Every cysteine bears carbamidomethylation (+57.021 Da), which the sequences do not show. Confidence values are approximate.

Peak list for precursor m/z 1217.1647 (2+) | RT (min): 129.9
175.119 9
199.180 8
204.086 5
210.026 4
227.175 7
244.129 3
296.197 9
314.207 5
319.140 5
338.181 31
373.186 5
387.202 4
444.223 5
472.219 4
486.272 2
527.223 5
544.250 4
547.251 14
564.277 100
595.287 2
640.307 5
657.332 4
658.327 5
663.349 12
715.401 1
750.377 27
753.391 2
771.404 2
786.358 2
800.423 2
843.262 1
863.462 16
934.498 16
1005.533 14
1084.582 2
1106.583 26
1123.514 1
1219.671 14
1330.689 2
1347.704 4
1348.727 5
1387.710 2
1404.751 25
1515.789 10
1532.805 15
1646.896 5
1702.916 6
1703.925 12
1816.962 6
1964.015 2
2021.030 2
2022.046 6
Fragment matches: 175.119: y1; 338.181: y2; 564.277: y4; 663.349: y5; 750.377: y6; 863.462: y7; 934.498: y8; 1005.533: y9; 1106.583: y10; 1219.671: y11; 1404.751: y13; 1532.805: y14; 1702.916: y16; 1816.962: y17; 1964.015: y18; 2021.030: y19; 227.175: b2; 314.207: b3; 547.251: y4-NH3; 1330.689: y12-NH3; 1387.710: y13-NH3; 1515.789: y14-NH3; 296.197: b3-H2O; 771.404: b8-NH3; 199.180: a2; 244.129: internal SVG; 319.140: internal GFN
Likeliest peptide: LISVGFNGLQGQITAALSVPEYR (prob. 99%)
Matched intensity: 80% | Backbone bonds with an ion: 18 of 22 | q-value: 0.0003 | Species: Salmo salar | Measured neutral mass: 2432.315 Da | Order taken from the database: G8-L9, G11-Q12, P20-E21

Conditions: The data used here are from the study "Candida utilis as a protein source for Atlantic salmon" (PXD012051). The specimen is from Salmo salar. Sample details: material: blood plasma. The proteins were cleaved with trypsin. Acquisition instrument: Q Exactive.